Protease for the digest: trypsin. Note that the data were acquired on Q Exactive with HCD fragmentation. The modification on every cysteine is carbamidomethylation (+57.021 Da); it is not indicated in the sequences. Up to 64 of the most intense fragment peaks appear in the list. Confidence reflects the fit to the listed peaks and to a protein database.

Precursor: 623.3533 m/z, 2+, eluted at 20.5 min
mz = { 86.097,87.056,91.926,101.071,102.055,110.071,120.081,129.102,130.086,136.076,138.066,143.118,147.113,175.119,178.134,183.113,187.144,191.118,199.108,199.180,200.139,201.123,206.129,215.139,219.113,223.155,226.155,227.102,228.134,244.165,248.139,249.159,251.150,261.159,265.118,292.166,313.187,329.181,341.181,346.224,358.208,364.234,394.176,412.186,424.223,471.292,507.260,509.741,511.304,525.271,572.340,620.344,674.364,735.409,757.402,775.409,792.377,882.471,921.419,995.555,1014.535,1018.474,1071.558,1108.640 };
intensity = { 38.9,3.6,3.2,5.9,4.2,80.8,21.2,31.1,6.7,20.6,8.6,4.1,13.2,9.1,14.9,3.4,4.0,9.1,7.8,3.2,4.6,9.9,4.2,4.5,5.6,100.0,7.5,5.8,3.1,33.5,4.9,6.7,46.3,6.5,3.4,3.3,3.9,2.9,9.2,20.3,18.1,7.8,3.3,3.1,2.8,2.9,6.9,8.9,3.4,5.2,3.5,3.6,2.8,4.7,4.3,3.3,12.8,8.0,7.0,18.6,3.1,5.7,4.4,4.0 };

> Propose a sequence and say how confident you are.
HIIFYTINPK
ID confidence: 0.99
Competing matches: none close

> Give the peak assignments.
86.097 [imm(L/I)]; 87.056 [imm(N)]; 110.071 [imm(H)]; 120.081 [imm(F)]; 129.102 [y1-H2O]; 130.086 [y1-NH3]; 136.076 [imm(Y)]; 147.113 [y1]; 187.144 [internal-TI-CO]; 200.139 [internal-IN-CO]; 215.139 [internal-TI]; 223.155 [a2]; 226.155 [y2-H2O]; 228.134 [internal-IN]; 244.165 [y2]; 251.150 [b2]; 261.159 [internal-IF]; 265.118 [internal-YT]; 329.181 [internal-TIN]; 341.181 [y3-NH3]; 346.224 [b3-H2O]; 358.208 [y3]; 364.234 [b3]; 394.176 [internal-FYT-H2O]; 412.186 [internal-FYT]; 424.223 [internal-IFY]; 471.292 [y4]; 511.304 [b4]; 525.271 [internal-IFYT]; 572.340 [y5]; 674.364 [b5]; 735.409 [y6]; 757.402 [b6-H2O]; 775.409 [b6]; 882.471 [y7]; 995.555 [y8]; 1108.640 [y9]

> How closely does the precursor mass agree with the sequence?
m/z (calc) = 623.3531; error = +0.2 ppm.

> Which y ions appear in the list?
y1, y2, y3, y4, y5, y6, y7, y8 and y9.

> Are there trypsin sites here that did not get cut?
It has none.